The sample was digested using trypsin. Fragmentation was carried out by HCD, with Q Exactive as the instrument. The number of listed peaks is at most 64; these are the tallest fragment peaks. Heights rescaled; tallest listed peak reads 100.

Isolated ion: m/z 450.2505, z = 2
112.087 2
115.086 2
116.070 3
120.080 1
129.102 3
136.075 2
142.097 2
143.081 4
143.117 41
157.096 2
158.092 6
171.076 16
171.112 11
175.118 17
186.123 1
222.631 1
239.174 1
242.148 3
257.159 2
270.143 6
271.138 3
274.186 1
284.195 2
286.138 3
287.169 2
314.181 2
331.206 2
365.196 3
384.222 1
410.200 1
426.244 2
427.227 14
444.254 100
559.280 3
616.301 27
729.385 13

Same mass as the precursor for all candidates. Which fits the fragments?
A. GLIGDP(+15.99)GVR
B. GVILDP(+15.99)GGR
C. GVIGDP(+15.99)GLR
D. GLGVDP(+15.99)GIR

A
Series b and y, matched ions: 11 for A, 2 for B, 2 for C and 4 for D.

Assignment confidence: 0.90
Marked peaks:
R-NH3 immonium	112.087
GV-CO internal	129.102
P(+15.99)G-CO internal	143.081
a2	143.117
GV internal	157.096
y1-NH3	158.092
P(+15.99)G internal	171.076
b2	171.112
y1	175.118
y4++	222.631
y2-NH3	257.159
P(+15.99)GV internal	270.143
y5-H2O++	271.138
y2	274.186
b3	284.195
IGD internal	286.138
y3-NH3	314.181
y3	331.206
y7++	365.196
y4-H2O	426.244
y4-NH3	427.227
y4	444.254
y5	559.280
y6	616.301
y7	729.385